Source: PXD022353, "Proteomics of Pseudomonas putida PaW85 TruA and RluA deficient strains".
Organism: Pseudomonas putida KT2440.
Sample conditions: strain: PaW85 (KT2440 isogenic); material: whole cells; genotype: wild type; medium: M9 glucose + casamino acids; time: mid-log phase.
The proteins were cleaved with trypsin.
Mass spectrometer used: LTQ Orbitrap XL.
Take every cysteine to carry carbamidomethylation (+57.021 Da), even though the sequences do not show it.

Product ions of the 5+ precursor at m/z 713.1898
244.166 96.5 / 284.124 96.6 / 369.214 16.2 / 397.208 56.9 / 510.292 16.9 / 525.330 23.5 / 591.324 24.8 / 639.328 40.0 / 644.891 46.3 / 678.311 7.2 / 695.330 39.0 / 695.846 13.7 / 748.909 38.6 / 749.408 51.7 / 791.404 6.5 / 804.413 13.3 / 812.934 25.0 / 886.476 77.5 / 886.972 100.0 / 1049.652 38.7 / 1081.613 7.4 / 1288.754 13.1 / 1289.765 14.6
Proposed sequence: EIPADIIYEDDQILAFKDIAPAAPVHFLVIPK (prob. 0.60)
Neutral mass: 3560.913 Da
Assigned peaks:
244.17 y2
1049.65 y9
525.33 y9++
644.89 y12++
639.33 b6
284.12 internal PAD
397.21 internal IPAD
510.29 internal PADII